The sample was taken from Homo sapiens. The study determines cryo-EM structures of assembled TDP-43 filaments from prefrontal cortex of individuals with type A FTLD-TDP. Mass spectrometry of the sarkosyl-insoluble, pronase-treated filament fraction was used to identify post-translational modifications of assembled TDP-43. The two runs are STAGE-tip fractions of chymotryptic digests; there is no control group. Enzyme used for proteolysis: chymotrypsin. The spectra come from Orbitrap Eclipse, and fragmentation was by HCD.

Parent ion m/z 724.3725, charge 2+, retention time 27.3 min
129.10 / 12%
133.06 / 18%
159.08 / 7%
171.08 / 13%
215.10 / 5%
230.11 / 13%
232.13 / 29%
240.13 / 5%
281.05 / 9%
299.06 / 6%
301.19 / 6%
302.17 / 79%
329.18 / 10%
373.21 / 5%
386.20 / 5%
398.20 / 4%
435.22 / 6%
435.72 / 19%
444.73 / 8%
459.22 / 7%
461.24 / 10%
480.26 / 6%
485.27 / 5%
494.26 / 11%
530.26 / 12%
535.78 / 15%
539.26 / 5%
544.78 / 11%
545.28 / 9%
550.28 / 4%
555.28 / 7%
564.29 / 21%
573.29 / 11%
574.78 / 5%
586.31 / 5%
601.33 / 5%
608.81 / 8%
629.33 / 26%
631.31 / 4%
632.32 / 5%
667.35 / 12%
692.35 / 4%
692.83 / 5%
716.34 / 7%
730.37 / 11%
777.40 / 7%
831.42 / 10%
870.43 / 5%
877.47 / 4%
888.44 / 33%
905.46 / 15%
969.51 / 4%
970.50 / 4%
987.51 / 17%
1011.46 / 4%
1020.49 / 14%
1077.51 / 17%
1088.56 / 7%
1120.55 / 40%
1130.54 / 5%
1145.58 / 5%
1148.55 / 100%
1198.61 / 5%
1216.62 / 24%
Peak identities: internal-VTT at 302.17, b10 at 888.44, y2 at 232.13, b7 at 629.33, b14 at 1216.62, b13-18(2+) at 564.29, b10-18(2+) at 435.72, y1 at 133.06, b11 at 987.51, b12-18(2+) at 535.78, internal-TGA at 230.11, b6 at 530.26, b11(2+) at 494.26, b12(2+) at 544.78, b8 at 730.37, b13(2+) at 573.29, b9 at 831.42, internal-VTGA at 329.18, y5 at 461.24, b10(2+) at 444.73, b14(2+) at 608.81, b12 at 1088.56, b5 at 459.22, internal-TG at 159.08, b10-18 at 870.43, b13 at 1145.58, b14-18 at 1198.61, a7 at 601.33, y2-17 at 215.10, internal-AKDA at 386.20, internal-AVTT at 373.21, b11-18 at 969.51
Shortlist:
1. SGAKDAVTTGVTGAVN: secure, 99%
Mods: none; Elemental formula: C59H102N18O24; Intensity explained: 56%; Bonds covered: 11 of 15; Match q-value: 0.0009; Protein's organism: Homo sapiens; Precursor neutral mass: 1446.730 Da; Order not shown by the fragments: S1-D5